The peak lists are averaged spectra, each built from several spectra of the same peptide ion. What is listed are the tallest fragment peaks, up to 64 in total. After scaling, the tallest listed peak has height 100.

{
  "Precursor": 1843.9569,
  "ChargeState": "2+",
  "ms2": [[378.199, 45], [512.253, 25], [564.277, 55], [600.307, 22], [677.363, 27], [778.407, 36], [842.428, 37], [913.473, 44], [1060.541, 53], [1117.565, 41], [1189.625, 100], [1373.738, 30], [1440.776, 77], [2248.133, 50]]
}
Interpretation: KASQNAIEAFGPLLPEFLGGSADLAPSNLTLWSGSK
Assignment confidence: 90%
PTMs: none | Cleavages seen: 12 of 35 | Stretches of unproven order: K1-A6, I7-E8, P12-L14, P15-D23, L24-A25, P26-L29, S33-K36
Peak assignments: 378.199 y(4); 512.253 b(5)-NH3; 564.277 y(5); 600.307 b(6); 677.363 y(6); 778.407 y(7); 842.428 b(8); 913.473 b(9); 1060.541 b(10); 1117.565 b(11); 1189.625 y(11); 1373.738 y(13); 1440.776 b(14)

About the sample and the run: In terms of species, the sample is from Escherichia coli. Fragmentation technique: HCD.